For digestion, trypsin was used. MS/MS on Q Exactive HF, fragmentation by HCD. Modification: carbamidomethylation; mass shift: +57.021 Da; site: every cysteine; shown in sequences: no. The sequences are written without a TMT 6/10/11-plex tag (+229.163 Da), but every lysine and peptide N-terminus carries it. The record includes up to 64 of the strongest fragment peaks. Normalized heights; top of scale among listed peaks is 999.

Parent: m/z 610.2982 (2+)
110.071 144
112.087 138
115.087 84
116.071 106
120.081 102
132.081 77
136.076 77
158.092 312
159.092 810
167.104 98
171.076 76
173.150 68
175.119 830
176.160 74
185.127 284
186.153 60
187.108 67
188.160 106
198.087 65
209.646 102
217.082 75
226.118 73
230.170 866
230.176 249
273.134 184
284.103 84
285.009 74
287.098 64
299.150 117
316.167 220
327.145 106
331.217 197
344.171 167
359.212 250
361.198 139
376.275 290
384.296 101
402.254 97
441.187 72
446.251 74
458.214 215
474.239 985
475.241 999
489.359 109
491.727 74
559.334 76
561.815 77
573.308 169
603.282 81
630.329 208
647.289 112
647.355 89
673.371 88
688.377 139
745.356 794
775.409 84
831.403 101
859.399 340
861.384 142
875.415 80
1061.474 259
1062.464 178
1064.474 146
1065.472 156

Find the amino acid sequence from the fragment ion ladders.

For precursor m/z 610.2982 and charge 2+: neutral mass 1218.582 Da.

y ladder as read from the C-terminus, with water plus a proton (19.018) as the base:
y1 175.119: +156.101 = R
y2 361.198: +186.079 = W
y3 475.241: +114.043 = N
y5 647.289: +172.048 = possibly D + G (order not shown)
y7 861.384: +214.095 = possibly D + V (order not shown)
Going from the last y ion to the whole peptide (MH+): 358.21 = E with the terminal +229.16

b-ion series, N-terminus onward, starting at 1.007 (a proton):
b1 359.212: +358.205 = E with the terminal +229.16
b2 474.239: +115.027 = D
b3 573.308: +99.069 = V
b4 630.329: +57.021 = G
b5 745.356: +115.027 = D
b6 859.399: +114.043 = N
Last b ion to MH+ minus water: 342.18 = possibly R + W (order not shown)

EDVGDNWR, calculated mass 1218.583 Da, is the peptide that was matched.

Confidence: 99%
Peak identities:
mz,ion
112.087,Imm-R-NH3
158.092,y1-NH3
159.092,Imm-W
175.119,y1
230.170,cleaved tag
287.098,GDN internal
331.217,a1
344.171,y2-NH3
359.212,b1
361.198,y2
458.214,y3-NH3
474.239,b2
475.241,y3
573.308,b3
630.329,b4
647.289,y5
745.356,b5
831.403,a6
859.399,b6
861.384,y7